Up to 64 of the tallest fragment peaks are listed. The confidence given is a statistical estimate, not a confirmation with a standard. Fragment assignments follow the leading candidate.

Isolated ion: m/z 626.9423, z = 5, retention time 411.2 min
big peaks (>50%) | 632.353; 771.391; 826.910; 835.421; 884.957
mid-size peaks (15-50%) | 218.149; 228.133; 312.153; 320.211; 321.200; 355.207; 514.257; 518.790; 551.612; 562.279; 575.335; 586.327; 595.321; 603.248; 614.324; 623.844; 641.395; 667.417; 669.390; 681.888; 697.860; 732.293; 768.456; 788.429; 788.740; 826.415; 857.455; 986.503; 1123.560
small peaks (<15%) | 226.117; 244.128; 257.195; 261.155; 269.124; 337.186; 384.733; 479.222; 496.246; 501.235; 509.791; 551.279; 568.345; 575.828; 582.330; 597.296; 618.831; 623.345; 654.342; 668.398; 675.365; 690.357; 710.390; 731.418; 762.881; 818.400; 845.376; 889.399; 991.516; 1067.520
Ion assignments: y2 at 218.149; y3 at 355.207; y5 at 582.330; y6 at 710.390; y7 at 857.455; y8 at 986.503; y9 at 1123.560; y9^2 at 562.279; y10^2 at 618.831; y11^2 at 654.342; y12^2 at 697.860; y13^2 at 771.391; y14^2 at 835.421; y15^2 at 884.957; y17^2 at 991.516; b2 at 257.195; b5 at 568.345; b6 at 667.417; b7 at 768.456; b7^2 at 384.733; b10^2 at 518.790; b11^2 at 575.335; b12^2 at 632.353; b13^2 at 681.888; b14^2 at 731.418; y13-NH3^2 at 762.881; y14-H2O^2 at 826.415; y14-NH3^2 at 826.910; b10-H2O^2 at 509.791; b12-NH3^2 at 623.844; precursor-H2O^5 at 623.345; internal LN at 228.133; internal PNG at 269.124; internal PDV at 312.153; internal PNGLN at 496.246; internal PNGLNV at 595.321
Suggested sequence: KKPDVVTPNGLNVVQFSALHEFQNLHAK 0.99
Precursor mass error: +0.9 ppm; Explained intensity: 67%; Backbone bonds with an ion: 20 of 27; Measured neutral mass: 3129.675 Da; Residues whose order the peaks leave open: P3-V5, P8-G10, N24-L25, A27-K28

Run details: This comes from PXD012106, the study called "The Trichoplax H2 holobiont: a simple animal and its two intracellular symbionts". The analysed material came from Trichoplax sp. H2. Experimental condition: material: whole animals. Peptides were produced with trypsin as the protease. MS instrument: Q Exactive | fragmentation: HCD.